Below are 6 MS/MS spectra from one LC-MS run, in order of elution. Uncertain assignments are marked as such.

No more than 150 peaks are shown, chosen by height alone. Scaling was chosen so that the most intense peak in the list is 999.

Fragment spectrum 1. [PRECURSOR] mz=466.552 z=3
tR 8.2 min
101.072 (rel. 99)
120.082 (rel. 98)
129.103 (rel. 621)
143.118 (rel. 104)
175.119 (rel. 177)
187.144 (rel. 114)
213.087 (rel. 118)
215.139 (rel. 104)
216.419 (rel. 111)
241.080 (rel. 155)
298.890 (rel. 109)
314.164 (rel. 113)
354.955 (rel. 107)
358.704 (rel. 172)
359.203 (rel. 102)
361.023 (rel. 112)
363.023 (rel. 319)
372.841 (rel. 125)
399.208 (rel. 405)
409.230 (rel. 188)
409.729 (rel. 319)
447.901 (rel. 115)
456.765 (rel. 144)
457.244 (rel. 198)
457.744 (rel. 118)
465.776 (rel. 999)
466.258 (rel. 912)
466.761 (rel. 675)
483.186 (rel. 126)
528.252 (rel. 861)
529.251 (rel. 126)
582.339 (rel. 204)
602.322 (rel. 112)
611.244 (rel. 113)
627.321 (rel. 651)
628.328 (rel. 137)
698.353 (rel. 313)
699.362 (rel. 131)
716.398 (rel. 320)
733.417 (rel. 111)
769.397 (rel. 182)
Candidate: unknown
Observed mass: 1396.634 Da

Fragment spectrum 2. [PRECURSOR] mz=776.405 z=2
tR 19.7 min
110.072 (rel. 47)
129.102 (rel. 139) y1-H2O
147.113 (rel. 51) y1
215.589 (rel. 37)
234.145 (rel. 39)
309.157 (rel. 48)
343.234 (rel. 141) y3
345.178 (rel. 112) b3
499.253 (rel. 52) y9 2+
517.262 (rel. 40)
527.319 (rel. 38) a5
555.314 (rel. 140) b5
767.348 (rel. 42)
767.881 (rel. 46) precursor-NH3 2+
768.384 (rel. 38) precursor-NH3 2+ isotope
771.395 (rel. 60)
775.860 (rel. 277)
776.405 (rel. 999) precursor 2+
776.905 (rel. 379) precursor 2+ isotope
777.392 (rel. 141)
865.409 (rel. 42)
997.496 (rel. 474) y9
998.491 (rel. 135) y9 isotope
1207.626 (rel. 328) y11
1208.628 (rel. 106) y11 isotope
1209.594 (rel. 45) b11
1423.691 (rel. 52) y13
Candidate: KSQ[Deamidated]PIPAENNEPVK
P(correct): 0.85
Competing matches: none found
Matched intensity: 81%; Observed mass: 1550.795 Da

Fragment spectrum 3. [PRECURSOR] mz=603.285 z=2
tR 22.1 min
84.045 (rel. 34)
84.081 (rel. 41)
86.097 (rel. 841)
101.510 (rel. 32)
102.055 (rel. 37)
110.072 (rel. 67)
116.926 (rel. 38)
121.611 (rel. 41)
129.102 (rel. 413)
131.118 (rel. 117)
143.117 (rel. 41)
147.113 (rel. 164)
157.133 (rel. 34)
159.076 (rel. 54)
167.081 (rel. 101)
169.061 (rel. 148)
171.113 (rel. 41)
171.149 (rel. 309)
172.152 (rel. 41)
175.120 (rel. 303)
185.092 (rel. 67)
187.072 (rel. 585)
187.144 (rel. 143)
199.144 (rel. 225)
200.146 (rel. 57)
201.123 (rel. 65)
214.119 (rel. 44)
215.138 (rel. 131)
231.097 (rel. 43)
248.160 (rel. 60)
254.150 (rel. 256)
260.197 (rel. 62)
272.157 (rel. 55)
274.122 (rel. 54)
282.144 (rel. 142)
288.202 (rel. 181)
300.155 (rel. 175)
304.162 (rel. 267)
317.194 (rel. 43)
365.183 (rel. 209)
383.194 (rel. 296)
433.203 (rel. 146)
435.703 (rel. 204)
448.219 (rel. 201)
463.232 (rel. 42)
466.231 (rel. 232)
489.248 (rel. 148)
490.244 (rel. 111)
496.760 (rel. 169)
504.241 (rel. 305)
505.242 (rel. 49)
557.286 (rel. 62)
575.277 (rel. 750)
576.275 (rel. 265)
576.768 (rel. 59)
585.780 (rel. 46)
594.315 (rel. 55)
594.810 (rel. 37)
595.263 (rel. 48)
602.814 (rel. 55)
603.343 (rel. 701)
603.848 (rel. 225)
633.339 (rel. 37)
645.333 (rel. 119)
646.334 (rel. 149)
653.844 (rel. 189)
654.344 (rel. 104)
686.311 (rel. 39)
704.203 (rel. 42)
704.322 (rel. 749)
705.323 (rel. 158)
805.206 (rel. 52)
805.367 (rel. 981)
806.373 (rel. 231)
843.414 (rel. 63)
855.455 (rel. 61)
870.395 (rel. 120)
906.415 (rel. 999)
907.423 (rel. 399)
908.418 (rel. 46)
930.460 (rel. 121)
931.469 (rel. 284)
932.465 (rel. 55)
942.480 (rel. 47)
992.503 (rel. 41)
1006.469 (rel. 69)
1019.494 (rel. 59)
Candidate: unassigned
Observed mass: 1204.555 Da

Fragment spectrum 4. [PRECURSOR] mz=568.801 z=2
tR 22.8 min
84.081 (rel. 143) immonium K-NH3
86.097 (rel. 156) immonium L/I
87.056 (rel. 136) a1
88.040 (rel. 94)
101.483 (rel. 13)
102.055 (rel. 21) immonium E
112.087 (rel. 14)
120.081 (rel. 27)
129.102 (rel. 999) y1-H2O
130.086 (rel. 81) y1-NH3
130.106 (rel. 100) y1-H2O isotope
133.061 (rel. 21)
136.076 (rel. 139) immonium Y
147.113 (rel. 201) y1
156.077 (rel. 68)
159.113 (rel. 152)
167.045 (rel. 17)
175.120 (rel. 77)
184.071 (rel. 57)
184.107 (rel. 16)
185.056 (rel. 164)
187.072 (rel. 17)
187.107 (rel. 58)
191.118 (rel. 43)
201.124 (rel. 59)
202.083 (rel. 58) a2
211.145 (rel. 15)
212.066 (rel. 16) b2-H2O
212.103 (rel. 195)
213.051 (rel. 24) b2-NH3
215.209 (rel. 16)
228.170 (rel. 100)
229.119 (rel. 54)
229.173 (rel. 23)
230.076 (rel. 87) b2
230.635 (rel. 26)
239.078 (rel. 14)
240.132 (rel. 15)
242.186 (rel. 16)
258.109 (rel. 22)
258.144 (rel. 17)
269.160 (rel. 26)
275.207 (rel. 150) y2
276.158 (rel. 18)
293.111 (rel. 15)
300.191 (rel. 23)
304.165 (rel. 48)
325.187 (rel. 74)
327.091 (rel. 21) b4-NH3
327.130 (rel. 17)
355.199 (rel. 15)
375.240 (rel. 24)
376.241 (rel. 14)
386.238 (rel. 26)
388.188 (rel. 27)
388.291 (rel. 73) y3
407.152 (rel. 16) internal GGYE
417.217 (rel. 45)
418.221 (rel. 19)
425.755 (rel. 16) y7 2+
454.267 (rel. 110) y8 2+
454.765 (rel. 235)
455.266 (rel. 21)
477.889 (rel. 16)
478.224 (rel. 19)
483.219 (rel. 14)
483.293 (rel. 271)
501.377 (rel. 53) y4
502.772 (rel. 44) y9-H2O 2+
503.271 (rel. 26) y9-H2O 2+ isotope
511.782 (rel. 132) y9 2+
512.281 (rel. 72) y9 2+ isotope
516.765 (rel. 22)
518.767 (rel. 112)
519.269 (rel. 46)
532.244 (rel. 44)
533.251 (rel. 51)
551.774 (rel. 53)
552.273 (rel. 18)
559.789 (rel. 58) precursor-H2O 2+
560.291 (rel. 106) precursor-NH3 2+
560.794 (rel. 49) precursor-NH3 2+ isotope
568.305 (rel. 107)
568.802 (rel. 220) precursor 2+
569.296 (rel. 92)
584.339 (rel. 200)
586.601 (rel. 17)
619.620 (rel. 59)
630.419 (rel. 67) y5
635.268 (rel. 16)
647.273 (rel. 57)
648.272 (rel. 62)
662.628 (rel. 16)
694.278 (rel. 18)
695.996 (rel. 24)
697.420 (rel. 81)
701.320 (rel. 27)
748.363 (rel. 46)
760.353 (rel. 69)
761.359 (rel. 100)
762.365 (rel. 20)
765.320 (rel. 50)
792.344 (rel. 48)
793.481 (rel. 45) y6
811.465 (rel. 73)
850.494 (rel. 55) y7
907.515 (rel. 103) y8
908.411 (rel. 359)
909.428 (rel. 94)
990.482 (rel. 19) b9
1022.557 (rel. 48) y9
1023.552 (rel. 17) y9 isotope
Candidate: NN[Deamidated]GGYEIIKK
P(correct): 0.98
Competing matches: none found
Matched intensity: 46%; Observed mass: 1135.587 Da

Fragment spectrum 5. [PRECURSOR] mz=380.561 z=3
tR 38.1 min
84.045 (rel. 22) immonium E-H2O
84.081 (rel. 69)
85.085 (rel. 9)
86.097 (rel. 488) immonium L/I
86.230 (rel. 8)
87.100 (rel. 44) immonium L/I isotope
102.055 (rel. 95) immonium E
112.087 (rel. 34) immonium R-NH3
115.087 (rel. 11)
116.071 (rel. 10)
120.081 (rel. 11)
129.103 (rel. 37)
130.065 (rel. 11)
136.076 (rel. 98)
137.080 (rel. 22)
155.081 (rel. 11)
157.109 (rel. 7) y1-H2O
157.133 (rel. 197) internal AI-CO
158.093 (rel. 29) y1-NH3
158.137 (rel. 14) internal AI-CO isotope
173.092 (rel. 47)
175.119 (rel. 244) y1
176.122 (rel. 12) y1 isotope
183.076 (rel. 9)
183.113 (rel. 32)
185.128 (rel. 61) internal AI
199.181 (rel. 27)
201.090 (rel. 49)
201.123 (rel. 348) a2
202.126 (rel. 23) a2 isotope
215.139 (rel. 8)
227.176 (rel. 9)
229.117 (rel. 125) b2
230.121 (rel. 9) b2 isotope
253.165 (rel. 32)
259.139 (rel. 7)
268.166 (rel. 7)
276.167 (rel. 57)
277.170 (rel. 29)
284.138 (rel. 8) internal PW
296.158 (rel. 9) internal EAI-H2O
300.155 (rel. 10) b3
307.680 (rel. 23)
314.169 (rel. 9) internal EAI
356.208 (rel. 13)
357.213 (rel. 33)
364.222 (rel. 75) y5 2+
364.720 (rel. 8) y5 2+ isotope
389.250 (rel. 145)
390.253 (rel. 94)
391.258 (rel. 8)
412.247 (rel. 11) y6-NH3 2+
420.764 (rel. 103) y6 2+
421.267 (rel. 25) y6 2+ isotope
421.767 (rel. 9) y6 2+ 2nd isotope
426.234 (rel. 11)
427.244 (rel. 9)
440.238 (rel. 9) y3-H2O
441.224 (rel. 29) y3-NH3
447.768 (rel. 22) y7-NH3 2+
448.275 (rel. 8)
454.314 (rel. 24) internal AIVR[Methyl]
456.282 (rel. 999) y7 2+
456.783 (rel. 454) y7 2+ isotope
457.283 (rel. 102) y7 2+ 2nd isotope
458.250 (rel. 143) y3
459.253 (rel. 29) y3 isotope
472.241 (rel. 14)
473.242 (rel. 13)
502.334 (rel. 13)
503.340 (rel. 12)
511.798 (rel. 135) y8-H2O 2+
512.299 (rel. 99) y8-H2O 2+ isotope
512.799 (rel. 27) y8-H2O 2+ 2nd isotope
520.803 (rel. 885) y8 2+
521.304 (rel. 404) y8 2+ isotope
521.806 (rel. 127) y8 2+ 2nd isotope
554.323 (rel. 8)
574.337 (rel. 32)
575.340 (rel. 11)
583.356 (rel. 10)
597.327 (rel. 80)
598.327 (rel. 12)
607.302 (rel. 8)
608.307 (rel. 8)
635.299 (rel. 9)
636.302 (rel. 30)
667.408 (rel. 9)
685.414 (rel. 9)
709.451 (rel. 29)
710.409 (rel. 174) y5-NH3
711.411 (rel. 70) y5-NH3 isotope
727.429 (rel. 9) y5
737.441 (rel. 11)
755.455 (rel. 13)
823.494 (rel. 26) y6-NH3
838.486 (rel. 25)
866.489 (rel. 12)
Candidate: VEAIVR[Methyl]PWR
P(correct): 0.25
Competing matches: none found
Observed mass: 1138.661 Da

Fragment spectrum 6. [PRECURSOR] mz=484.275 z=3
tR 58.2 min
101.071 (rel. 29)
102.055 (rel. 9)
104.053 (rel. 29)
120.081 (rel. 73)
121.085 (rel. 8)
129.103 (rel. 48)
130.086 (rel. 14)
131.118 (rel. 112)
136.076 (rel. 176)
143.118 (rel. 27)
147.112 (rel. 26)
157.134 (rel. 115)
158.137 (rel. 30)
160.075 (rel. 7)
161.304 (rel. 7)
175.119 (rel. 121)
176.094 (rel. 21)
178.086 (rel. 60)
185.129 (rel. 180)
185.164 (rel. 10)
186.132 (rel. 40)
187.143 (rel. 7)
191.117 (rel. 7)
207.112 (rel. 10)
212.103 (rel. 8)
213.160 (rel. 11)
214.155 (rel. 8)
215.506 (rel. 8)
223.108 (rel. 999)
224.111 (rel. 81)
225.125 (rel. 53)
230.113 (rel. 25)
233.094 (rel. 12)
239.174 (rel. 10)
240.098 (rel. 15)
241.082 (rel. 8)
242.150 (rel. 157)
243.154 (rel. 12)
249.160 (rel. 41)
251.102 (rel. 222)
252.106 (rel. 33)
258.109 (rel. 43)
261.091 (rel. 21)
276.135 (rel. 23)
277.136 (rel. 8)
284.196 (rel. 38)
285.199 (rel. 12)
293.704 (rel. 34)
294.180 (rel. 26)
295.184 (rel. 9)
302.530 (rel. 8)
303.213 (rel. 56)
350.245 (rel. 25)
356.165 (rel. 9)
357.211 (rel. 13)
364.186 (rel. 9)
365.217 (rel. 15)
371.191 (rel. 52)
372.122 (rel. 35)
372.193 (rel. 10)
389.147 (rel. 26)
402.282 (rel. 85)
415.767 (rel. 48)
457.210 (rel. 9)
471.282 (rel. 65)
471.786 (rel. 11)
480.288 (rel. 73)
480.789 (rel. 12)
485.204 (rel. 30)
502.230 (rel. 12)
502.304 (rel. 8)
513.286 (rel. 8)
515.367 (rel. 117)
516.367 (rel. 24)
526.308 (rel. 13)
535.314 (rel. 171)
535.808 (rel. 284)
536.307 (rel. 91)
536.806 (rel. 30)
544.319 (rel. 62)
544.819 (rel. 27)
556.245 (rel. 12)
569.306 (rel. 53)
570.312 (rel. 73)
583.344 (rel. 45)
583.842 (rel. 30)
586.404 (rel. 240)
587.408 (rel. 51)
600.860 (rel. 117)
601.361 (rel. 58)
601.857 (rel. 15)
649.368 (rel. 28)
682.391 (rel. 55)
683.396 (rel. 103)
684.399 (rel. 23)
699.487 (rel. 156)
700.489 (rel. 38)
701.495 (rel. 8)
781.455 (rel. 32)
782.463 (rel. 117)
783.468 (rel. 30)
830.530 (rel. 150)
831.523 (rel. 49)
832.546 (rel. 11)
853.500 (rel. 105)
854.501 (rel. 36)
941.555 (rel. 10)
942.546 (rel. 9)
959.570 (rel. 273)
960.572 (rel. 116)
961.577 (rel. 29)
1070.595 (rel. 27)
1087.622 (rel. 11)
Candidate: no reliable match
Observed mass: 1449.803 Da

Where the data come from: Peptides were generated by digestion with trypsin. Note that the instrument was Q Exactive HF.